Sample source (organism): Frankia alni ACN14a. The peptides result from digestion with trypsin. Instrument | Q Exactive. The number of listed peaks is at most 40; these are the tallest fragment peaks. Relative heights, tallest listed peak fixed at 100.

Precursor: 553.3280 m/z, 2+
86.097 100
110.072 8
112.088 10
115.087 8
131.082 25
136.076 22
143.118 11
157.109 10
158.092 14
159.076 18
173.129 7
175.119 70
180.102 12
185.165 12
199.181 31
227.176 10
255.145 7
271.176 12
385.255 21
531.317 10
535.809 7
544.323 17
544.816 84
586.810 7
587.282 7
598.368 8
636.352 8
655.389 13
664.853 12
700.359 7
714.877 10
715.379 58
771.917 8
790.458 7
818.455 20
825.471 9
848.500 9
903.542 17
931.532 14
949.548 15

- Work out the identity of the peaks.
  {"175.119": "y(1)", "848.500": "y(7)", "949.548": "y(8)", "598.368": "b(5)", "655.389": "b(6)", "818.455": "b(7)", "931.532": "b(8)", "157.109": "y(1)-H2O", "158.092": "y(1)-NH3", "271.176": "y(2)-NH3", "790.458": "a(7)", "903.542": "a(8)", "544.323": "precursor-H2O²⁺", "544.816": "precursor-NH3²⁺", "199.181": "int(LL-CO)", "227.176": "int(LL)", "86.097": "imm(L/I)", "112.088": "imm(R-NH3)", "136.076": "imm(Y)"}

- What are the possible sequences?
  RTNLLGYLR (99%)